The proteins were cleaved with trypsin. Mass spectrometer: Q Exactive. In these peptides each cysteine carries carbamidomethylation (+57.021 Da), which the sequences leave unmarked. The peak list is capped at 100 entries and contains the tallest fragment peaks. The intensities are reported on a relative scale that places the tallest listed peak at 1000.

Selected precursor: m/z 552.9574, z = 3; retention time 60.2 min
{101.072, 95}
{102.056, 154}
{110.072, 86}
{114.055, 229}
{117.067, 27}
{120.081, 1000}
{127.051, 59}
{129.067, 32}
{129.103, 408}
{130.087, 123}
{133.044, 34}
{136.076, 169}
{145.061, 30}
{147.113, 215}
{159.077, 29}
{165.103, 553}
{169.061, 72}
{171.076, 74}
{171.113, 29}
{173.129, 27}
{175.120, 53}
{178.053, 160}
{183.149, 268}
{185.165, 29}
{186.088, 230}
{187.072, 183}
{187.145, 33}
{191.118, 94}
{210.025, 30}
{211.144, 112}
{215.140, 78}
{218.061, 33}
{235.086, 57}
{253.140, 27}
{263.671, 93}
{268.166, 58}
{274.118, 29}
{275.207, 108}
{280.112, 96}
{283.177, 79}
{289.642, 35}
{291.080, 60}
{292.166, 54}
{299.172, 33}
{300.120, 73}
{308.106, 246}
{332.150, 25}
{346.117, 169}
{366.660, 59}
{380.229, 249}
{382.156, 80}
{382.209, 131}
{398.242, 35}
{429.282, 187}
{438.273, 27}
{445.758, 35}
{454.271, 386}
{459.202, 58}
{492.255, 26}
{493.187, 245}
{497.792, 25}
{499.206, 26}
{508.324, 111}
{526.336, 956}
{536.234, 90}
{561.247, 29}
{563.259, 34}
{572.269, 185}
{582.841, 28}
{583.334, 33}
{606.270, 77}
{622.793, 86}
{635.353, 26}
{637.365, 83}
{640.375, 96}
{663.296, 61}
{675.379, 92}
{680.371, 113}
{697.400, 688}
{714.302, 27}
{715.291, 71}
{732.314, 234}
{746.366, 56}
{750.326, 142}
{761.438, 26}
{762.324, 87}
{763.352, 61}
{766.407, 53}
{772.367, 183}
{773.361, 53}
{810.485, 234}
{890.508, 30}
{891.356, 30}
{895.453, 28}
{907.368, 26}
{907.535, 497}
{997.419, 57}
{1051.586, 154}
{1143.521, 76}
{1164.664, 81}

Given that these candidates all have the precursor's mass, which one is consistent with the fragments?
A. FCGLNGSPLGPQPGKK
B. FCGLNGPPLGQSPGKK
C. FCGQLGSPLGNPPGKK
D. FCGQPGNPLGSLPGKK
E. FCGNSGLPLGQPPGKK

Select C (FCGQLGSPLGNPPGKK).

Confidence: 0.99
Annotated peaks:
101.072,imm(Q)
117.067,GS-CO internal
120.081,imm(F)
127.051,GS-H2O internal
129.103,y1-H2O
130.087,y1-NH3
133.044,imm(C(cam))
145.061,GS internal
147.113,y1
171.113,LG internal
183.149,PL-CO internal
186.088,GQ internal
211.144,PL internal
218.061,CG internal
263.671,y5++
268.166,PLG internal
275.207,y2
280.112,a2
283.177,PGK internal
299.172,GQL internal
308.106,b2
346.117,CGQ internal
380.229,PPGK internal
382.209,PLGN internal
429.282,y4
445.758,y9-NH3++
454.271,y9++
459.202,CGQL internal
493.187,b4
497.792,y10++
526.336,y5
582.841,y12++
606.270,b5
640.375,y6
663.296,b6
675.379,y14++
680.371,y7-NH3
697.400,y7
732.314,b7-H2O
750.326,b7
810.485,y8
890.508,y9-NH3
907.535,y9
1051.586,y11
1164.664,y12